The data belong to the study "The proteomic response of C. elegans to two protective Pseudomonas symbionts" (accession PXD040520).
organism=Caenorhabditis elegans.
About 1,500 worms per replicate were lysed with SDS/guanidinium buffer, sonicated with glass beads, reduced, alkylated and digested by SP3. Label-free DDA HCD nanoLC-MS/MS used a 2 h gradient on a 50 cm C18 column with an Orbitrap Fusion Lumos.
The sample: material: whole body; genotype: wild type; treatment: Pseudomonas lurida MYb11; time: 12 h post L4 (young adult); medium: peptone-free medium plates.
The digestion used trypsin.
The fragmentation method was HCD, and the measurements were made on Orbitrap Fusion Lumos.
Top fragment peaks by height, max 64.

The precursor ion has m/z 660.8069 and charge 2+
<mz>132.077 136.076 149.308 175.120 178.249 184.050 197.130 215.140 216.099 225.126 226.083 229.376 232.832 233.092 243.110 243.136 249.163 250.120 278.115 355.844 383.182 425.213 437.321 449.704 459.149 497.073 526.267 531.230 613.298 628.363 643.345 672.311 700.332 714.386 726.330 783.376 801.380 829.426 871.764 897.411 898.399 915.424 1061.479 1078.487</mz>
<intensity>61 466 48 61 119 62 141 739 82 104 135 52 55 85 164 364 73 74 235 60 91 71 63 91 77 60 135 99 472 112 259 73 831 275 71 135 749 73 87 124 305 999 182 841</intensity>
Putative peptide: ELYNTSSTSYR
How sure: 0.99
Modifications: none
Bond coverage: 8 of 10
Source protein: Proteasome activator complex subunit 4 (C14C10.5, Q17971)
Protein positions: 960-970
Organism: Caenorhabditis elegans
Observed mass: 1319.599 Da
Order not fixed by the main ion series: E1-L2, S9-Y10
Fragment matches: y8 915.424, y9 1078.487, y6 700.332, y7 801.380, a2 215.140, y5 613.298, imm Y 136.076, b2 243.136, y8-17 898.399, internal-YN 278.115, y4 526.267, y7-18 783.376, y8-18 897.411, b2-18 225.126, y9-17(2+) 531.230, y8-17(2+) 449.704, internal-NT 216.099, internal-YN-28 250.120, y3 425.213, y1 175.120